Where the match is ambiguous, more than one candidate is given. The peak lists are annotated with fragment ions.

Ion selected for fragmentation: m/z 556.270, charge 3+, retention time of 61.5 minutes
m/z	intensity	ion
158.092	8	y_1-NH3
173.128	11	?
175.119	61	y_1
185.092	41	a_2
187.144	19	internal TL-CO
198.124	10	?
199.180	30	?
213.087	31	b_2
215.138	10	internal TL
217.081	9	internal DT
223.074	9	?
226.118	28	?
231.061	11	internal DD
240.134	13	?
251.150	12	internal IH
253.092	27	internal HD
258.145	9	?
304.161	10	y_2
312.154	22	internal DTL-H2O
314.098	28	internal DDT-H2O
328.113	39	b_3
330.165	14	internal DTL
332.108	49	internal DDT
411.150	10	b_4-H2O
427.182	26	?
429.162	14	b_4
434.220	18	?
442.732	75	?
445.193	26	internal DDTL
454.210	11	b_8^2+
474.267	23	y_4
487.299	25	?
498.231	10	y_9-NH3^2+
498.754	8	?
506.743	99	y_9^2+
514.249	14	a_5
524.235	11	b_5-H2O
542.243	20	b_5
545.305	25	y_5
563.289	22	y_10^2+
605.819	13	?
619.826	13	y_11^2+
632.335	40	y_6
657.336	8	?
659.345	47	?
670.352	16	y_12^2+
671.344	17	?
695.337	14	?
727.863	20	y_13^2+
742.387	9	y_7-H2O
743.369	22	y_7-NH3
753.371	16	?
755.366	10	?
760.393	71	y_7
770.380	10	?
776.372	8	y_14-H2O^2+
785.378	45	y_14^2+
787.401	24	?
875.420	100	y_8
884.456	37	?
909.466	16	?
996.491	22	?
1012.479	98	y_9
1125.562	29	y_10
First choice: PDDTLIHDQSAGIER
Confidence: almost certain, 99%
PTMs: none; Formula: C69H111N21O27; Intensity explained: 70%; Bond coverage: 13 of 14; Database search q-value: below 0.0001; Measured neutral mass: 1665.788 Da; Stretches of unproven order: G12-I13

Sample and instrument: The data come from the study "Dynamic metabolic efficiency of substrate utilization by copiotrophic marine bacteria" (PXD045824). The study's record names Alteromonas macleodii and Ruegeria pomeroyi DSS-3. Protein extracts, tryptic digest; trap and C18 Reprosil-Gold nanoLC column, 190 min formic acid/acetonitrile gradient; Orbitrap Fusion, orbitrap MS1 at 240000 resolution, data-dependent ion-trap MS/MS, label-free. Recorded for this sample: strain: DSS-3; material: cells; medium: acetate. Digestion was done with trypsin. Instrument of acquisition: Orbitrap Fusion.